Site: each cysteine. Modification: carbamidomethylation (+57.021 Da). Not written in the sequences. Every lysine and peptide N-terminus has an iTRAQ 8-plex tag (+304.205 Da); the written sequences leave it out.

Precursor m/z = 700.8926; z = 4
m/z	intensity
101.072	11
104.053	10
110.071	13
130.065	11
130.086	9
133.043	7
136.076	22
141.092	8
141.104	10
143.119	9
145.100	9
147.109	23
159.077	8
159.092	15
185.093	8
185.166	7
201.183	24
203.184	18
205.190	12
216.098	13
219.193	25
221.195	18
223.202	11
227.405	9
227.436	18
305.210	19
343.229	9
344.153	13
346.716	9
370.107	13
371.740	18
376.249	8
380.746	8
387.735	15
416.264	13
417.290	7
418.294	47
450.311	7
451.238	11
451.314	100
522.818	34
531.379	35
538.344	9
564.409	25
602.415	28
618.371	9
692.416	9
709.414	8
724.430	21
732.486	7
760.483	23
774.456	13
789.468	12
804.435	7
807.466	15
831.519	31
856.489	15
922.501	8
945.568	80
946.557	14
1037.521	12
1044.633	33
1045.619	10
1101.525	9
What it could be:
- ILATGANVILTTGGIDDM[+15.9949]CLK 99%
Modified residues: oxidation on M18
Chemical formula: C107[13C]14H210N30[15N]2O38S2
Explained intensity: 47%
Bond coverage: 10 of 20
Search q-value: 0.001
Residues the ladder does not order: T4-G5, I9-I15, D16-M18, C19-L20
Fragment matches: 451.314 = y1, 945.568 = b7, 418.294 = b1, 531.379 = b2, 1044.633 = b8, 831.519 = b6, 602.415 = b3, 760.483 = b5, 724.430 = y3, 305.210 = cleaved tag, 807.466 = y4-CH4SO, 344.153 = internal-TGAN, 216.098 = internal-TGG, 1037.521 = y6-CH4SO, 104.053 = Imm-M, 1101.525 = y6, 159.077 = internal-TG, 732.486 = a5, 133.043 = Imm-C(cam)

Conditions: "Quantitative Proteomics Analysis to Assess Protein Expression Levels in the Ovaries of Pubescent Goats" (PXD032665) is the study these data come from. Organism: Capra hircus. Experimental condition: strain: Anhui white goat; material: ovary; itraq mix: prepubertal and pubertal ovaries. Proteolysis: trypsin. The spectra were recorded on Q Exactive HF.